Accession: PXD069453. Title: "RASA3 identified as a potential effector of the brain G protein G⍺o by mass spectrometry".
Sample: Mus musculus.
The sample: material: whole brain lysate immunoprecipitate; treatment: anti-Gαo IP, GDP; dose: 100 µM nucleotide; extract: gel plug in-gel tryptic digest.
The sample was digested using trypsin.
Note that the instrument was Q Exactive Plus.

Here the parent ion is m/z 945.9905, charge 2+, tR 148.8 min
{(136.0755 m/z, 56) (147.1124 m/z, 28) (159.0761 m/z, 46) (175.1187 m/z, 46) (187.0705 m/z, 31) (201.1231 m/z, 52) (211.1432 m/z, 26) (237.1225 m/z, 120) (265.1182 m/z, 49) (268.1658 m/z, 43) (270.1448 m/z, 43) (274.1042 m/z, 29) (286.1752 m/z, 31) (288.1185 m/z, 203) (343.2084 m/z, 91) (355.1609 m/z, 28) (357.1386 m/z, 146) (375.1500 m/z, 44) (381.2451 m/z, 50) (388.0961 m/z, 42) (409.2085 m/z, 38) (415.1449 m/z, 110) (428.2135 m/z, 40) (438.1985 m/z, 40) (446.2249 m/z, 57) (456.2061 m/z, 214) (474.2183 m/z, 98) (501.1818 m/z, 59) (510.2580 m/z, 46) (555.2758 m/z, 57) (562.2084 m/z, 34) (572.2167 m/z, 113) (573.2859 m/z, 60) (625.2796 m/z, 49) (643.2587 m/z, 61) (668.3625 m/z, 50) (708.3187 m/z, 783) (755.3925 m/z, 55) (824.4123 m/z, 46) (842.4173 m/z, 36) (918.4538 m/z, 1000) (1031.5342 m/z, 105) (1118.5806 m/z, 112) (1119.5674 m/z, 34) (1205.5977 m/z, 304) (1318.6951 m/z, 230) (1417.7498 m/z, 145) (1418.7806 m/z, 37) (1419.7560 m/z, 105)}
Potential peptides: {"TGESVVLSSIPLPSDDFK": "99%"}
PTMs: none
Chemical formula: C84H135N19O30
Error: +2.2 ppm
Explained intensity: 77%
Protein: Palmdelphin (Palmd, Q9JHU2)
Residues: 185-202
Residues the ladder does not order: T1-G2, P11-L12, P13-D15, D16-F17
Assignments: y8 918.45, y6 708.32, y11 1205.60, y12 1318.70, b5-18 456.21, b3 288.12, b4-18 357.14, y13 1417.75, internal PSDD 415.14, y9 1031.53, b5 474.22, b6 573.29, a5 446.22, b6-18 555.28, b8-18 755.39, internal LS 201.12, b7-18 668.36, internal PLPSDD 625.28, internal PLPSD 510.26, b2 159.08, b4 375.15, internal SVV-18 268.17, y3 409.21, b9-18 842.42, internal GE 187.07, internal SVV 286.18, internal GES 274.10, y1 147.11, internal IP 211.14